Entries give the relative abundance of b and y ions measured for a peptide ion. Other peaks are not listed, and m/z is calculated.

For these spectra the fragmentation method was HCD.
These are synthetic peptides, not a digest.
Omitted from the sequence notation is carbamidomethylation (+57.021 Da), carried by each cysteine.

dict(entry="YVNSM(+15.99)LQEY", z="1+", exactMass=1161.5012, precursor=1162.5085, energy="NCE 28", mz=np.array([182.081, 263.139, 311.124, 377.182, 439.182, 464.214, 552.266, 611.249, 699.302, 724.333, 786.334, 852.392, 981.435]), int=np.array([130, 270, 80, 509, 310, 549, 250, 999, 230, 829, 120, 609, 519]), annotation=["y1", "b2", "y2", "b3", "y3", "b4", "y4", "b5", "y5", "b6", "y6", "b7", "b8"])

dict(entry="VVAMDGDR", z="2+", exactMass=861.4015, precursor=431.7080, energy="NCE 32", mz=np.array([175.119, 199.144, 270.181, 347.167, 462.194, 593.235, 664.272, 763.340]), int=np.array([140, 280, 50, 330, 130, 180, 999, 110]), annotation=["y1", "b2", "b3", "y3", "y4", "y5", "y6", "y7"])

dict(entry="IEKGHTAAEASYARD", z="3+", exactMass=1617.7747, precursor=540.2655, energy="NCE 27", mz=np.array([134.045, 243.134, 262.627, 290.146, 306.143, 333.682, 341.661, 361.183, 369.201, 404.719, 469.241, 504.759, 524.246, 548.275, 565.309, 596.273, 611.278, 624.784, 666.357, 682.315, 688.831, 737.394, 753.353, 808.431, 811.358, 882.395, 937.474, 953.432, 1008.511, 1054.480]), int=np.array([33, 395, 33, 55, 55, 132, 66, 296, 461, 483, 746, 593, 428, 154, 132, 44, 922, 99, 44, 801, 999, 88, 527, 66, 439, 505, 77, 132, 44, 33]), annotation=["y1", "b2", "y4++", "y2", "y5++", "b6++", "y6++", "y3", "b7++", "b8++", "b9++", "b10++", "y4", "b11++", "b5", "y11++", "y5", "y12++", "b6", "y6", "y13++", "b7", "y14++", "b8", "y7", "y8", "b9", "y9", "b10", "y10"])

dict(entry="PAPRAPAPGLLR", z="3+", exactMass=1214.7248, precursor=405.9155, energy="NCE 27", mz=np.array([169.097, 175.119, 247.148, 278.184, 295.674, 331.193, 401.287, 458.309, 493.288, 524.325, 555.361, 559.843, 626.398, 661.378, 723.451, 794.488]), int=np.array([100, 30, 20, 160, 30, 50, 10, 90, 90, 999, 190, 340, 20, 100, 20, 20]), annotation=["b2", "y1", "b5++", "y5++", "b6++", "b7++", "y3", "y4", "b5", "y10++", "y5", "y11++", "y6", "b7", "y7", "y8"])

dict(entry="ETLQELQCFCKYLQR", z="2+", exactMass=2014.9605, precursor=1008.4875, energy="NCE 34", mz=np.array([175.119, 231.098, 303.178, 344.182, 416.262, 472.240, 579.325, 601.283, 714.367, 836.900, 867.451, 943.966, 1014.519, 1174.550, 1302.608, 1415.692, 1544.735]), int=np.array([320, 200, 240, 40, 330, 180, 390, 240, 70, 280, 460, 90, 470, 899, 999, 619, 350]), annotation=["y1", "b2", "y2", "b3", "y3", "b4", "y4", "b5", "b6", "y12++", "y6", "y14++", "y7", "y8", "y9", "y10", "y11"])

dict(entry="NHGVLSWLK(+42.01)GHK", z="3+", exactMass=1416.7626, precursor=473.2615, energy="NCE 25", mz=np.array([147.113, 252.109, 256.153, 284.172, 304.661, 309.131, 312.695, 341.193, 397.701, 405.735, 408.199, 449.251, 454.243, 505.793, 511.299, 521.283, 539.296, 555.327, 567.806, 583.838, 608.315, 624.383, 636.336, 652.367, 794.394, 810.462, 897.494, 907.478, 1010.578]), int=np.array([100, 480, 80, 70, 40, 60, 220, 280, 70, 240, 250, 180, 30, 110, 999, 290, 30, 40, 50, 839, 430, 729, 90, 70, 240, 200, 140, 80, 30]), annotation=["y1", "b2", "y4++", "y2", "b6++", "b3", "y5++", "y3", "b7++", "y6++", "b4", "y7++", "b8++", "y8++", "y4", "b5", "b9++", "y9++", "b10++", "y10++", "b6", "y5", "b11++", "y11++", "b7", "y6", "y7", "b8", "y8"])

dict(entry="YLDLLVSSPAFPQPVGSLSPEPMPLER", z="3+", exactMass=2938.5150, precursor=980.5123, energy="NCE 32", mz=np.array([175.119, 277.155, 304.162, 323.173, 371.699, 392.182, 417.246, 484.747, 505.266, 514.298, 528.263, 618.350, 628.321, 645.339, 717.418, 742.392, 754.893, 804.450, 867.448, 871.434, 891.482, 940.982, 968.487, 976.501, 1025.027, 1055.519, 1059.572, 1168.603, 1206.641, 1255.635, 1312.657, 1411.725, 1431.752, 1508.778, 1733.889]), int=np.array([150, 90, 30, 140, 50, 380, 20, 70, 230, 290, 40, 160, 40, 40, 150, 649, 130, 40, 80, 70, 70, 20, 999, 30, 20, 639, 20, 110, 40, 70, 310, 30, 20, 290, 100]), annotation=["y1", "b2", "y2", "y5++", "y6++", "b3", "y3", "y8++", "b4", "y4", "y9++", "b5", "y11++", "y5", "b6", "y6", "y14++", "b7", "y16++", "y7", "b8", "y17++", "y8", "y18++", "y19++", "y9", "b10", "y10", "b11", "y11", "y12", "y13", "b13", "y14", "y16"])

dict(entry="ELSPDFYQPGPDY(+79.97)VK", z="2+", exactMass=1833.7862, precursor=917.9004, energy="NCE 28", mz=np.array([147.113, 243.134, 330.166, 489.211, 689.314, 701.291, 753.321, 758.312, 796.837, 852.377, 855.365, 980.436, 1146.487, 1293.555, 1408.582, 1505.635, 1592.667]), int=np.array([40, 60, 20, 40, 40, 70, 230, 60, 120, 20, 999, 40, 130, 50, 20, 100, 20]), annotation=["y1", "b2", "b3", "y3", "b6", "y5", "y12++", "y6", "y13++", "b7", "y7", "b8", "y9", "y10", "y11", "y12", "y13"])